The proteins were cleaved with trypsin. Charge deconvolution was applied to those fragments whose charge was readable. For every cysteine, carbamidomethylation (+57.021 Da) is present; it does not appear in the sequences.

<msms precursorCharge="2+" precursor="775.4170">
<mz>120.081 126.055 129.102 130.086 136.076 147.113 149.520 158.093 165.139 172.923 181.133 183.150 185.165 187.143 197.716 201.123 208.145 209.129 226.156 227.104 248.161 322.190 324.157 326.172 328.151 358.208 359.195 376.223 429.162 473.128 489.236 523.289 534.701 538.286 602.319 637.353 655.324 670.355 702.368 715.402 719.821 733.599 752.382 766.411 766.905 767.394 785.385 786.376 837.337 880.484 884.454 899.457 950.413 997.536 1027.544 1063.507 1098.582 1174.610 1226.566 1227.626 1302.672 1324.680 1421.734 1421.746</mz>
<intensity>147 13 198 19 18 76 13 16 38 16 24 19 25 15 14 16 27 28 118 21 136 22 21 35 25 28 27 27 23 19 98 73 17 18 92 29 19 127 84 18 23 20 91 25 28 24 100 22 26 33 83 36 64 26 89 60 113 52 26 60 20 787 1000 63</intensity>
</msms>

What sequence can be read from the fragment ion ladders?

The precursor's neutral mass is 1548.819 Da, given m/z 775.4170 and charge 2+.

y series (read from the C-terminus; start 19.018, water plus a proton):
y1 147.113: +128.095 = K
y2 248.161: +101.048 = T
y3 376.223: +128.062 = Q
y4 523.289: +147.066 = F
y5 670.355: +147.066 = F
y6 785.385: +115.030 = D
y7 884.454: +99.069 = V
y8 997.536: +113.082 = L/I
y9 1098.582: +101.046 = T
y10 1227.626: +129.044 = E
y11 1324.680: +97.054 = P
y12 1421.734: +97.054 = P
Difference between MH+ and the last y ion: 128.09 = K

b series read N-terminus first; origin at a proton (1.007):
b2 226.156: +225.149 = possibly K + P
b 880.484: +654.328 = a stretch that the mass alone does not identify
b 1027.544: +147.060 = F
b 1174.610: +147.066 = F
b 1302.672: +128.062 = Q
How far from the last b ion to MH+ minus water? 229.14 = possibly K + T

The matching sequence is KPPETLVDFFQTK, which has a calculated mass of 1548.819 Da. Note that the steps do not separate L from I.

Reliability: 0.99
Assigned peaks:
immonium F: 120.081
y1-H2O: 129.102
y1-NH3: 130.086
y1: 147.113
b2-H2O: 208.145
b2-NH3: 209.129
b2: 226.156
internal-PE: 227.104
y2: 248.161
internal-PPE: 324.157
internal-PET: 328.151
y3-H2O: 358.208
y3-NH3: 359.195
y3: 376.223
y4: 523.289
internal-PPETL: 538.286
internal-PPETLV: 637.353
y5: 670.355
b12 2+: 702.368
p-H2O 2+: 766.411
p-NH3 2+: 766.905
y6: 785.385
b8: 880.484
y7: 884.454
y8: 997.536
b9: 1027.544
y9: 1098.582
b10: 1174.610
y10: 1227.626
b11: 1302.672
y11: 1324.680
y12: 1421.734